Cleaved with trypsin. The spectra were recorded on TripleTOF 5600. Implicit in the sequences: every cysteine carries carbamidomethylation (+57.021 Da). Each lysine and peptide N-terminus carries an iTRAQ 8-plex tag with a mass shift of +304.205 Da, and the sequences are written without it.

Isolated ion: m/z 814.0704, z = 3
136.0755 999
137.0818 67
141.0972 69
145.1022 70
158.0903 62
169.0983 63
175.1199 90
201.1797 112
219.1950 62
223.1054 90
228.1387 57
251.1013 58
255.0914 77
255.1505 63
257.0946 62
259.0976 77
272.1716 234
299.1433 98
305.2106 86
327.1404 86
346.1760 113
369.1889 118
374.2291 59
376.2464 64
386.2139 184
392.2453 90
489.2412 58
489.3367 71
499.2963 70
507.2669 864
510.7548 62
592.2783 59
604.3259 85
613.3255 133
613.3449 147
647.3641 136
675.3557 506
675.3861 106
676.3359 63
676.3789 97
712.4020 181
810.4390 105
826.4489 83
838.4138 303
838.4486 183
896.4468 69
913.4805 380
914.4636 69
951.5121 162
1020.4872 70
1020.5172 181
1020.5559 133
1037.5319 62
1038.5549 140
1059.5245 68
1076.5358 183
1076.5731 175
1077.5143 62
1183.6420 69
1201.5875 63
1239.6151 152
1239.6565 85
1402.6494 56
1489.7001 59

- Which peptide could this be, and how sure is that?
  SDPAYLSYYYSNVNLNPR
Certainty: 0.99

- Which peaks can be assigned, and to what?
  136.08: immonium Y; 507.27: b(2); 675.36: b(4); 913.48: y(8); 838.41: b(5); 272.17: y(2); 386.21: y(3); 1076.54: y(9); 712.40: y(6); 1020.52: b(7)-H2O; 951.51: b(6); 1239.62: y(10); 613.34: y(5); 1038.55: b(7); 647.36: a(4); 369.19: y(3)-NH3; 175.12: y(1); 223.11: int. SY-CO; 392.25: b(1); 305.21: tag ion; 604.33: b(3); 826.45: y(7); 499.30: y(4); 896.45: y(8)-NH3; 1059.52: y(9)-NH3; 169.10: int. PA; 1201.59: b(8); 158.09: y(1)-NH3; 1489.70: y(12); 251.10: int. SY; 1402.65: y(11)

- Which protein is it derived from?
  PUM-HD domain-containing protein (Ahy_A08g039146, A0A445BVE3), residues 105 to 122 (shared; other genes: 3).

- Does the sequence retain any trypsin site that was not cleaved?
  None were missed.